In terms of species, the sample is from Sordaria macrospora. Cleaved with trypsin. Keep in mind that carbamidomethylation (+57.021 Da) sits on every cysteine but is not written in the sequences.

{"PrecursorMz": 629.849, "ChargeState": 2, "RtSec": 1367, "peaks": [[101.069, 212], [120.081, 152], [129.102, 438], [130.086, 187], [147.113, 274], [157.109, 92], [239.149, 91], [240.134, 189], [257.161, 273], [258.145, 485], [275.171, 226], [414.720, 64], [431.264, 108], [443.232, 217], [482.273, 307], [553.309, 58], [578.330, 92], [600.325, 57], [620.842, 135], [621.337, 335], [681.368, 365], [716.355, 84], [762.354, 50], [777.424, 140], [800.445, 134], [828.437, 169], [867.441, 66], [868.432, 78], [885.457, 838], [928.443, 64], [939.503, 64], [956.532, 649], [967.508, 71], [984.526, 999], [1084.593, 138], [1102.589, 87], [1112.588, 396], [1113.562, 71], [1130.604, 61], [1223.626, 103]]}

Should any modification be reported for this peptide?
Negative.

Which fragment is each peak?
{"984.526": "b9", "885.457": "b8", "956.532": "a9", "258.145": "y2-NH3", "129.102": "y1-H2O", "1112.588": "b10", "681.368": "b6", "621.337": "p-NH3^2", "482.273": "b4", "147.113": "y1", "257.161": "y2-H2O", "275.171": "y2", "443.232": "b8^2", "130.086": "y1-NH3", "828.437": "b7", "120.081": "immonium F", "777.424": "y7", "1084.593": "a10", "620.842": "p-H2O^2", "800.445": "a7", "431.264": "y4", "578.330": "y5", "1102.589": "y10", "868.432": "b8-NH3", "967.508": "b9-NH3", "867.441": "b8-H2O", "414.720": "b7^2", "553.309": "b5"}

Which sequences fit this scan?
RPLDAQFGVQK
Estimated confidence: confident, 99%